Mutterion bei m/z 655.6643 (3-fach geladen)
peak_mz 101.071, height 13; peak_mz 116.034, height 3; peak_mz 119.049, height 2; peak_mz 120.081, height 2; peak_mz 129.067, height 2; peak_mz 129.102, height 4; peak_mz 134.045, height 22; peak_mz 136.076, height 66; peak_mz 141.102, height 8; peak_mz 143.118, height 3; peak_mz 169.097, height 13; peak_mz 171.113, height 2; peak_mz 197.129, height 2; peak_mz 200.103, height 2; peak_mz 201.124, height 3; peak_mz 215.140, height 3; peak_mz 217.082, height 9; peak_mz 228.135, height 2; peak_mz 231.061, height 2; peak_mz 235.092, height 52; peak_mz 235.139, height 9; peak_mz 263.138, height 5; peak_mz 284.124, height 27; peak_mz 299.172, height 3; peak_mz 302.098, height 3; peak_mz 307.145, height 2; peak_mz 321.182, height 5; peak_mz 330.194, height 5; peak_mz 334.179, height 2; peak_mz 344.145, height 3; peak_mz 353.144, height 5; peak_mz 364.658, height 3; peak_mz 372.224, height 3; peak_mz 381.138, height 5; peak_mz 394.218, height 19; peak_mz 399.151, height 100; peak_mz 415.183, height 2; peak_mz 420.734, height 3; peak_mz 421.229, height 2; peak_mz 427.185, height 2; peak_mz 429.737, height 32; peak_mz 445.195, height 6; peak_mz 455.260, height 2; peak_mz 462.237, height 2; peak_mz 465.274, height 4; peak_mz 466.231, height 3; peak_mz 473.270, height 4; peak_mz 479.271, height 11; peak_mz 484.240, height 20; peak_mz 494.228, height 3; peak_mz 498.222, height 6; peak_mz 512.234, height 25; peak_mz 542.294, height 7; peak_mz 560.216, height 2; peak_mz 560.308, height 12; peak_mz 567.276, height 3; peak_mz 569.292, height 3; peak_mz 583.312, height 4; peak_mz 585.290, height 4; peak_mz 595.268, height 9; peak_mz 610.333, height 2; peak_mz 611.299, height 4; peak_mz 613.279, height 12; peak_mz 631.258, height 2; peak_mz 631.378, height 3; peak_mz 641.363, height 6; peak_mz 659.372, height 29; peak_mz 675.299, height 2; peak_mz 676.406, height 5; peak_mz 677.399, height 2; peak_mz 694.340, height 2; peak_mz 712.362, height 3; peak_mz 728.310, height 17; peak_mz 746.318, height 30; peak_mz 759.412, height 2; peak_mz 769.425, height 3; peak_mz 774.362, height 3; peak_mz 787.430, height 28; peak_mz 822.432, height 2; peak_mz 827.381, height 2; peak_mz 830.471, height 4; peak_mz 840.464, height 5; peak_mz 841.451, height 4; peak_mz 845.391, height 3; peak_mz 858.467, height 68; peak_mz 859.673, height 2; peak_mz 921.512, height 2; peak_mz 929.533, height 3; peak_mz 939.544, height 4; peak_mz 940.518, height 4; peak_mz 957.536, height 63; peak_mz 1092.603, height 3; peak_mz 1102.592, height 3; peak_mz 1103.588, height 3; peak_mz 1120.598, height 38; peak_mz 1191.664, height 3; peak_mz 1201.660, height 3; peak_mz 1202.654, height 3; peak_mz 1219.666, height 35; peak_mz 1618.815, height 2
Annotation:
- y1 +D, 134.05
- y2 +T, 235.09
- y7, 746.32
- y8 +V, 845.39
- b4, 372.22
- b5 +T, 473.27
- b6 +S, 560.31
- b7 +V, 659.37
- b8 +Q, 787.43
- b8^2, 394.22
- b9 +A, 858.47
- b9^2, 429.74
- b10 +V, 957.54
- b10^2, 479.27
- b11 +Y, 1120.60
- b12 +V, 1219.67
- b12^2, 610.33
- y1-H2O, 116.03
- y2-H2O, 217.08
- y4-H2O, 445.20
- y5-H2O, 560.22
- y6-H2O, 631.26
- y7-H2O, 728.31
- y8-H2O, 827.38
- b2-NH3, 169.10
- b5-H2O, 455.26
- b5-H2O^2, 228.14
- b6-H2O, 542.29
- b7-H2O, 641.36
- b7-H2O^2, 321.18
- b8-H2O, 769.43
- b9-H2O, 840.46
- b9-H2O^2, 420.73
- b11-H2O, 1102.59
- b12-H2O, 1201.66
- a7, 631.38
- a9, 830.47
- a11, 1092.60
- a12, 1191.66
- int AV-CO, 143.12
- int AV, 171.11
- int VP, 197.13
- int QA, 200.10
- int VT, 201.12
- int LT, 215.14
- int DD, 231.06
- int VY, 263.14
- int PAD, 284.12
- int VQA, 299.17
- int ADD, 302.10
- int DDL, 344.15
- int PADD, 399.15
- int ADDL, 415.18
- int QAVY, 462.24
- int PADDL, 512.23
- int PADDLT, 613.28
- imm Q, 101.07
- imm Y, 136.08
- b11-H2O 13C, 1103.59
- b12-H2O 13C, 1202.65
Peptide: KGSVTSVQAVYVPADDLTD (0.99)
Modifications: none
Monoisotopic mass: 1963.9739 Da
Mass error: -1.4 ppm
Matched intensity: 84%
Backbone bonds with an ion: 11 of 18
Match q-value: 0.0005
Protein match: ATP synthase subunit beta, mitochondrial (ATP2, P00830)
Protein's organism: Saccharomyces cerevisiae
Cleavage: one end was not made by the enzyme

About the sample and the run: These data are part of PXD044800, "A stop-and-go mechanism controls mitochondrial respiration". The sample was sourced from Saccharomyces cerevisiae. Protein digestion was performed with trypsin. Instrument for these spectra: Orbitrap Exploris 480.